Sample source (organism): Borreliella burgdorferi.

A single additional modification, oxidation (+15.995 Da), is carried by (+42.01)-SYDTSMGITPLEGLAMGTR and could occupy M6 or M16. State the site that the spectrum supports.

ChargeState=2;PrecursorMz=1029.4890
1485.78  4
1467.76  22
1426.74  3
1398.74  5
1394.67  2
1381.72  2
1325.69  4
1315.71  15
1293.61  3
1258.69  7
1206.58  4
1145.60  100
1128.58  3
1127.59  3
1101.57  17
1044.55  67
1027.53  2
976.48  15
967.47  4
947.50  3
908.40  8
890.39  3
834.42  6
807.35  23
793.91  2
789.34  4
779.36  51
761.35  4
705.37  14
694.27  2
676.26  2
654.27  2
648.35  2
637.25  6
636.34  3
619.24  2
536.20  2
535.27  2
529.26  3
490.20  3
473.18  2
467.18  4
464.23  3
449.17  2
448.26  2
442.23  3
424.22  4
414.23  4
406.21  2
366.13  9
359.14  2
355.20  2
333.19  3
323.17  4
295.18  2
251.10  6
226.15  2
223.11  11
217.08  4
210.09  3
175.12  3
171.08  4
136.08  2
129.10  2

The answer is M6, corresponding to (+42.01)-SYDTSM(+15.99)GITPLEGLAMGTR. A fit to y10 at 1044.55, y11 at 1145.60 and y13 at 1315.71 is obtained with M6 and not with M16.

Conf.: 90%
Explained peaks:
175.12,y1
333.19,y3
464.23,y4
535.27,y5
648.35,y6
705.37,y7
834.42,y8
947.50,y9
1044.55,y10
1145.60,y11
1258.69,y12
1315.71,y13
1027.53,y10-NH3
1127.59,y11-H2O
1398.74,y14-CH4SO
1485.78,y15-CH4SO
217.08,DT internal
467.18,YDTS internal
136.08,Y immonium
1128.58,y11-H2O iso1